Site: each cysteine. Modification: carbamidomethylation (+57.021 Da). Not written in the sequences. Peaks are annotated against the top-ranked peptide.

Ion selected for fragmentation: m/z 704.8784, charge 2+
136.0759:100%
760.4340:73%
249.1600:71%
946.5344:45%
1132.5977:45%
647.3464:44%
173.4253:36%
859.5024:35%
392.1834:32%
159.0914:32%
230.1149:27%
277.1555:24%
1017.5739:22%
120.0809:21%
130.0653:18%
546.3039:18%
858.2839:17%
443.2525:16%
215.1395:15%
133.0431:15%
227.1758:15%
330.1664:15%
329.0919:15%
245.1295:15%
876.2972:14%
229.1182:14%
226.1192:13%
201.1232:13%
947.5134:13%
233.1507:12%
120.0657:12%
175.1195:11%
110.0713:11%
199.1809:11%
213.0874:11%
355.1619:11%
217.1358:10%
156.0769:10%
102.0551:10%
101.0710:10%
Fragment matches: 175.1195 y1, 546.3039 y5, 647.3464 y6, 760.4340 y7, 859.5024 y8, 946.5344 y9, 1017.5739 y10, 1132.5977 y11, 277.1555 b2, 392.1834 b3, 249.1600 a2, 201.1232 int(LS), 215.1395 int(IT), 229.1182 int(LD), 136.0759 imm. Y
Peptide matches: {"YLDASVITNGLSR": "very strong"}
Formula: C61H101N17O21
Calculated mass: 1407.7358 Da
Precursor error: +4.6 ppm
Matched intensity: 59%
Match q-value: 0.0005

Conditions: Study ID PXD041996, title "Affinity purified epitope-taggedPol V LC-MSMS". The sample was taken from Arabidopsis thaliana. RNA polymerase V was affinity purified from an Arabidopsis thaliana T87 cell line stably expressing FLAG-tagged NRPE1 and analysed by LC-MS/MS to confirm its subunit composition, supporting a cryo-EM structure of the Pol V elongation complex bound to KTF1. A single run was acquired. Anti-FLAG affinity purification of Pol V from T87 cells, anion exchange, filter-aided urea/IAA processing, trypsin digestion; C18 nanoLC 60 min gradient, Q Exactive data-dependent top 10 HCD. Recorded for this sample: strain: T87 cell line; material: cultured cells; genotype: stably expressing 3xFLAG-10xHis-NRPE1 and GFP; extract: anti-FLAG affinity purified Pol V complex; medium: JPL3 medium. The protease here was trypsin. Fragment spectra were generated by HCD and measured on Q Exactive.